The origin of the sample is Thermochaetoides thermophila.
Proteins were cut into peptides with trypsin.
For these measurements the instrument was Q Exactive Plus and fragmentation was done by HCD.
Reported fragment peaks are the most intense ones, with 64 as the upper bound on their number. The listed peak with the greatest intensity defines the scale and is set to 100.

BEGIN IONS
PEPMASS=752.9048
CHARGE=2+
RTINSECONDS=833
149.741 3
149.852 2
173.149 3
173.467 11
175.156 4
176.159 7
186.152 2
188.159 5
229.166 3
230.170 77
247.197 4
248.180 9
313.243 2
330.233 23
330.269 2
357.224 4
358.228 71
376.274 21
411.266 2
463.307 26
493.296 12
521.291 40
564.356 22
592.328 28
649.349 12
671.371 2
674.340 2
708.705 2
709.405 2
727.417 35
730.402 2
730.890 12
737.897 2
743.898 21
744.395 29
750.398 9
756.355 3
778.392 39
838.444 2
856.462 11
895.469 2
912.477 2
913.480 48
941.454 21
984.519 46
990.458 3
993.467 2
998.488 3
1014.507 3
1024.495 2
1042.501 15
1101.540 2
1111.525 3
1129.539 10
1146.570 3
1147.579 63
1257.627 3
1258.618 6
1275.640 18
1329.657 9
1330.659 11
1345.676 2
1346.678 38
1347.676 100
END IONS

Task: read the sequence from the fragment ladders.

Precursor m/z 752.9048 at 2+ works out to 1503.795 Da neutral mass.

From the C-terminus, the y series, with water plus one proton (19.018) as its origin:
y1 376.274: +357.256 = K(+229.16)
y2 463.307: +87.033 = S
y3 564.356: +101.049 = T
y4 727.417: +163.061 = Y
y5 856.462: +129.045 = E
y6 913.480: +57.018 = G
y7 984.519: +71.039 = A
y8 1147.579: +163.060 = Y
MH+ exceeds the last y ion by 357.22, corresponding to Q with the terminal +229.16

b ladder, starting at 1.007 for a proton, read from the N-terminus:
b1 358.228: +357.221 = Q with the terminal +229.16
b2 521.291: +163.063 = Y
b3 592.328: +71.037 = A
b4 649.349: +57.021 = G
b5 778.392: +129.043 = E
b6 941.454: +163.062 = Y
b7 1042.501: +101.047 = T
b8 1129.539: +87.038 = S
From the last b ion up to MH+ less water: 357.25 = K(+229.16)

The sequence assigned to this spectrum is [TMT6plex]-QYAGEYTSK[TMT6plex], and its computed mass is 1503.798 Da.

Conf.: firm, 99%
Ions assigned:
230.170 cleaved tag
330.233 a1
358.228 b1
376.274 y1
463.307 y2
493.296 a2
521.291 b2
564.356 y3
592.328 b3
649.349 b4
709.405 y4-H2O
727.417 y4
743.898 precursor-H2O^2
744.395 precursor-NH3^2
750.398 a5
778.392 b5
838.444 y5-H2O
856.462 y5
895.469 y6-H2O
913.480 y6
941.454 b6
984.519 y7
1014.507 a7
1024.495 b7-H2O
1042.501 b7
1101.540 a8
1111.525 b8-H2O
1129.539 b8
1147.579 y8